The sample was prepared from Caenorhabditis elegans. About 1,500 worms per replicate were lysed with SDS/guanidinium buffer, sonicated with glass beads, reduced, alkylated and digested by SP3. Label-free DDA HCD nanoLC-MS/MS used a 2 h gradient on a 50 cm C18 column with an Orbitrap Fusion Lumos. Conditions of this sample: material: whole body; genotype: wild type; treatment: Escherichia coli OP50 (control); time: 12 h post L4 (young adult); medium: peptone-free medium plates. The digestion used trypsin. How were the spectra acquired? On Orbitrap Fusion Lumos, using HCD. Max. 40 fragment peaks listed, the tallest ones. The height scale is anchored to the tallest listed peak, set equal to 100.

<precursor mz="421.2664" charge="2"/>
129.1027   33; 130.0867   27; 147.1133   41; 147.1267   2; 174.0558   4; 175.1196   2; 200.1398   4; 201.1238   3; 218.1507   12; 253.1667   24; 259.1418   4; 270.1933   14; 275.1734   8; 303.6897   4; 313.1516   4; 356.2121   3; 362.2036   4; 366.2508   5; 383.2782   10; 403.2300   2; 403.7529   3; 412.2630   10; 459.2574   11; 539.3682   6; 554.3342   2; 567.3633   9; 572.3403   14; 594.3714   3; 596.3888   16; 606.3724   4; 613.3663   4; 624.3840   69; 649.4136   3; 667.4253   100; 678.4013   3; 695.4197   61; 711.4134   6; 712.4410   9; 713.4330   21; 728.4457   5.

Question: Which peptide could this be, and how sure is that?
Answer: IRLPSGAK
Confidence: 99%

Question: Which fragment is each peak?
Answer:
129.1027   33 y1-H2O; 130.0867   27 y1-NH3; 147.1133   41 y1; 147.1267   2 ?; 174.0558   4 ?; 175.1196   2 ?; 200.1398   4 y2-H2O; 201.1238   3 y2-NH3; 218.1507   12 y2; 253.1667   24 b2-NH3; 259.1418   4 ?; 270.1933   14 b2; 275.1734   8 y3; 303.6897   4 b6-H2O²⁺; 313.1516   4 int. PSGA; 356.2121   3 y7-NH3²⁺; 362.2036   4 y4; 366.2508   5 b3-NH3; 383.2782   10 b3; 403.2300   2 ?; 403.7529   3 ?; 412.2630   10 prec-H2O²⁺; 459.2574   11 y5; 539.3682   6 a5; 554.3342   2 y6-H2O; 567.3633   9 b5; 572.3403   14 y6; 594.3714   3 ?; 596.3888   16 a6; 606.3724   4 b6-H2O; 613.3663   4 ?; 624.3840   69 b6; 649.4136   3 ?; 667.4253   100 a7; 678.4013   3 b7-NH3; 695.4197   61 b7; 711.4134   6 y7-NH3; 712.4410   9 ?; 713.4330   21 ?; 728.4457   5 y7.

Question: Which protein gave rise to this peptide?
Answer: Large ribosomal subunit protein uL2 (rpl-8, Q9XVF7), residues 148 to 155.

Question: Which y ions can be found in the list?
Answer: y1, y2, y3, y4, y5, y6 and y7.

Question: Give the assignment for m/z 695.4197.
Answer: m/z 695.4197 is due to b7, that is, the first 7 residues (IRLPSGA), charge 1+.